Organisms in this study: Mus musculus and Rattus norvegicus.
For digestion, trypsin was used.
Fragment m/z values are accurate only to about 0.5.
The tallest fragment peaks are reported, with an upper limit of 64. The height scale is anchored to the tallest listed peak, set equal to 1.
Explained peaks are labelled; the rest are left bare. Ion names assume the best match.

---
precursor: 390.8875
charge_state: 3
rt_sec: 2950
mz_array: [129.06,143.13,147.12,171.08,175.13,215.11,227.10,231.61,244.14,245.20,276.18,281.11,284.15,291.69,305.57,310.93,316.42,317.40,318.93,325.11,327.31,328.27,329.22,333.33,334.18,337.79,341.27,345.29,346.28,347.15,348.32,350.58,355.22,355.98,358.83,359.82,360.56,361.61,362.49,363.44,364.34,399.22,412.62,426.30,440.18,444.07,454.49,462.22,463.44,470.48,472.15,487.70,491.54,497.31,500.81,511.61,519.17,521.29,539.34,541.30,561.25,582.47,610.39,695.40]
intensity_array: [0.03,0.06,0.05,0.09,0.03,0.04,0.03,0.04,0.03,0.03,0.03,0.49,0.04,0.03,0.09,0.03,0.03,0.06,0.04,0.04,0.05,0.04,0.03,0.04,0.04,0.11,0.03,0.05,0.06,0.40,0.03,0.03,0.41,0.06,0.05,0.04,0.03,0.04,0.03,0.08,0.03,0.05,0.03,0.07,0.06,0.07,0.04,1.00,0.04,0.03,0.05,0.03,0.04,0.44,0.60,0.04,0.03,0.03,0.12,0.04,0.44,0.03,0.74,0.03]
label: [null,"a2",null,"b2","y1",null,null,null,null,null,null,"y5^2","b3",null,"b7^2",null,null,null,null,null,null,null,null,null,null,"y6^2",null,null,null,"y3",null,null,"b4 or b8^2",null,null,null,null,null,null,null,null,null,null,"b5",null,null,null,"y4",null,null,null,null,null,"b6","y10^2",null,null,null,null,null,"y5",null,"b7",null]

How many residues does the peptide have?
It contains 12 residues.

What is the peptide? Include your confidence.
#1 AVLAAAIVDGDR (99%)

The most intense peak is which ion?
m/z 462.22 is identified as y4, representing the last 4 residues (DGDR), charge 1+.